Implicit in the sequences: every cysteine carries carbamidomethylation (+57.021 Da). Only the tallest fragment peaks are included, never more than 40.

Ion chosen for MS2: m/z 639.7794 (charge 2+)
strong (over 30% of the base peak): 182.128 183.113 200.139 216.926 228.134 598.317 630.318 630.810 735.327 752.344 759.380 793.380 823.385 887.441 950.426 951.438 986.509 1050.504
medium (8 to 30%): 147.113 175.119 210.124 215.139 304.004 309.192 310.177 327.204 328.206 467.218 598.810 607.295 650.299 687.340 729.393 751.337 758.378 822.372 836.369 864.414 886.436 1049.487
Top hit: ELEDGPTDM(ox)QK
Probability: 60%
Measured neutral mass: 1277.544 Da
Ion assignments: y(1) = 147.113, a(2) = 215.139, y(6) = 735.327

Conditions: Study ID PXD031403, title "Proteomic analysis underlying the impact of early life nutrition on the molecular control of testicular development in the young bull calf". Sampled organism(s): Bos taurus. Sample details: material: testes parenchyma. Cleavage enzyme: trypsin. Acquisition: HCD on Q Exactive.